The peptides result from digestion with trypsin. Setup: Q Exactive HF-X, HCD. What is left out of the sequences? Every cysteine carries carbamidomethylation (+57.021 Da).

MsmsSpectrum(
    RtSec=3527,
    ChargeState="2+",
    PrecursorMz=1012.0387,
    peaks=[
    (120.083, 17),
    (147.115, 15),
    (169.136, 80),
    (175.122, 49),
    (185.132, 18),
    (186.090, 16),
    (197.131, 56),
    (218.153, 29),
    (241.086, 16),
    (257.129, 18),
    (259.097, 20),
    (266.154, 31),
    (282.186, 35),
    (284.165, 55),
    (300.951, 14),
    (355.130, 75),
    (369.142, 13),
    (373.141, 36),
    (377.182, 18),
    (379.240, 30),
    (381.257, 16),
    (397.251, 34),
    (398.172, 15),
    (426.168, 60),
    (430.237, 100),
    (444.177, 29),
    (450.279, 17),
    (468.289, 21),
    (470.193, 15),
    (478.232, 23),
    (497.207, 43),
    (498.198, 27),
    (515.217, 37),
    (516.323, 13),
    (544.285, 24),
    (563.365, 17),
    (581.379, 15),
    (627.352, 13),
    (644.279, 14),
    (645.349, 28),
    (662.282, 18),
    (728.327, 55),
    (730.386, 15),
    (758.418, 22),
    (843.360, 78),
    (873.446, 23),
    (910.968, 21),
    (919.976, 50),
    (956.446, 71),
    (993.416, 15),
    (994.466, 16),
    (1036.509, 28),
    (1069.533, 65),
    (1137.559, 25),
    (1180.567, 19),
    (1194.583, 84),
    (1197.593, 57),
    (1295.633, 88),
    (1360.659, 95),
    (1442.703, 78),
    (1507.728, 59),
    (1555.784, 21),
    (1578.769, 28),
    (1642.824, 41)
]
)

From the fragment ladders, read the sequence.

Precursor m/z 1012.0387, charge 2+, neutral mass 2022.063 Da.

Reading from the C-terminal end, the y series starts at water plus a proton (19.018):
y1 147.115: +128.097 = K
y2 218.153: +71.038 = A
y4 430.237: +212.084 = possibly D + P (order not shown)
y5 544.285: +114.048 = N
y7 758.418: +214.133 = possibly L/I + T (order not shown)
y8 873.446: +115.028 = D
y9 1036.509: +163.063 = Y
y10 1137.559: +101.050 = T
y11 1194.583: +57.024 = G
y12 1295.633: +101.050 = T
y13 1442.703: +147.070 = F
y14 1555.784: +113.081 = L/I
y15 1642.824: +87.040 = S
End of the y ladder to MH+: 380.25 = a gap that this step does not resolve

b-ion series, N-terminus onward, starting at 1.007 (a proton):
b2 185.132: +184.125 = possibly A + L/I (order not shown)
b3 282.186: +97.054 = P
b4 381.257: +99.071 = V
b5 468.289: +87.032 = S
b6 581.379: +113.090 = L/I

So far the sequence reads (184.125 Da)PVSLFTGTYD(214.133 Da)N(212.084 Da)AK, with masses in place of the unread parts. L is written for L/I.

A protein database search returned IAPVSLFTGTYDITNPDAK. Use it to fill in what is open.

184.125: IA, 184.121 by calculation
214.133: IT, 214.132 by calculation
212.084: PD, 212.080 by calculation
Whole peptide: calculated 2022.031 Da, measured 2022.063.

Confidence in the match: 0.99
Peak assignments: y1 +K = 147.12; y2 +A = 218.15; y4 +PD = 430.24; y5 +N = 544.29; y7 +IT = 758.42; y8 +D = 873.45; y9 +Y = 1036.51; y10 +T = 1137.56; y11 +G = 1194.58; y12 +T = 1295.63; y13 +F = 1442.70; y14 +L = 1555.78; y15 +S = 1642.82; y17++ +PV = 919.98; b2 +IA = 185.13; b3 +P = 282.19; b4 +V = 381.26; b5 +S = 468.29; b6 +L = 581.38; y17-H2O++ = 910.97; b5-H2O = 450.28; b6-H2O = 563.37; internal PVS-H2O = 266.15; internal PVS = 284.17; internal PVSL = 397.25; internal NPDA = 398.17; F immonium = 120.08
Further peaks fit a co-eluting peptide: EENAAFYQLIDSYTSDR (2+), giving y1 = 175.12; b2 = 259.10; b3 = 373.14; y3 = 377.18; b4 = 444.18; y4 = 478.23; b5 = 515.22; y7 = 843.36; y8 = 956.45; y9 = 1069.53; y10 = 1197.59; y11 = 1360.66; y12 = 1507.73; y13 = 1578.77